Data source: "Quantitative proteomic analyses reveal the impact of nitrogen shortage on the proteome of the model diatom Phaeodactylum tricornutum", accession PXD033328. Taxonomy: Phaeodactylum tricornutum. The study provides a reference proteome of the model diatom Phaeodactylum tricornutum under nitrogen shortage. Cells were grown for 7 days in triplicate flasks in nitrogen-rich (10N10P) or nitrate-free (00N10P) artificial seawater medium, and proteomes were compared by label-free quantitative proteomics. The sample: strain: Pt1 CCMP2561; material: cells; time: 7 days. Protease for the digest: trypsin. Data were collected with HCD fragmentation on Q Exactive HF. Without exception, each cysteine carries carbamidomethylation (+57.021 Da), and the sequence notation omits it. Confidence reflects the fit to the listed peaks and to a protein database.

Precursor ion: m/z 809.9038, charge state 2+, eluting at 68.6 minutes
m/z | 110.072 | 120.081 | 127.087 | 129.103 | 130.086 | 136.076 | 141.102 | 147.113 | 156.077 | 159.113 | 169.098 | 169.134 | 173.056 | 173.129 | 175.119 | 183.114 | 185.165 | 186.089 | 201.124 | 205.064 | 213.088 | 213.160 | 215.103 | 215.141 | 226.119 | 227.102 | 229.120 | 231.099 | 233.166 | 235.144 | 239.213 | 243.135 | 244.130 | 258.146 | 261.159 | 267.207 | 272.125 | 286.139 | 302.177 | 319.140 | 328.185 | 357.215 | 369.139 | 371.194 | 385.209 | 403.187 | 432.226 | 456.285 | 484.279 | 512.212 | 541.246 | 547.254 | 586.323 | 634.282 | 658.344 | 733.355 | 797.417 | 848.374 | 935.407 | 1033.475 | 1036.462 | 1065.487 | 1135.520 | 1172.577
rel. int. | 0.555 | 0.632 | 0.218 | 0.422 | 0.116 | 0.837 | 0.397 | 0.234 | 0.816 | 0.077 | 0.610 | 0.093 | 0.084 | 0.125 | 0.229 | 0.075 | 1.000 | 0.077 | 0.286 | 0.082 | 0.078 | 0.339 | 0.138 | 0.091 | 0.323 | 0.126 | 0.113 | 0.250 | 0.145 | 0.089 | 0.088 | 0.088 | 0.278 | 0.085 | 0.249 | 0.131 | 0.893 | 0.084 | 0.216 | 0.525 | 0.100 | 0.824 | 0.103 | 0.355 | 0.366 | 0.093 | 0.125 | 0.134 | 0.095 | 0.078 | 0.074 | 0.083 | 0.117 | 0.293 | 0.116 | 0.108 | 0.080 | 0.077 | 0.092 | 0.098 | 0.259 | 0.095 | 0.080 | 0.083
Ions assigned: 185.17 a2, 272.13 internal VDG, 136.08 imm Y, 357.22 a4, 156.08 y1, 110.07 imm H, 319.14 y2, 385.21 b4, 371.19 internal VDGV, 213.16 b2, 634.28 y5, 1036.46 y9, 456.29 a5, 432.23 y3, 733.36 y6, 328.19 b3, 484.28 b5, 935.41 y8, 547.25 y4, 1135.52 y10, 848.37 y7
Top hit: LVDGVVTSDVSDLYH
Chance of being right: 99%
Elemental formula: C71H111N17O26 | Precursor mass error: +2.7 ppm | Protein match: C-CAP/cofactor C-like domain-containing protein (PTTT1_LOCUS8434, A0A8J9T702) | Order taken from the database: L1-V2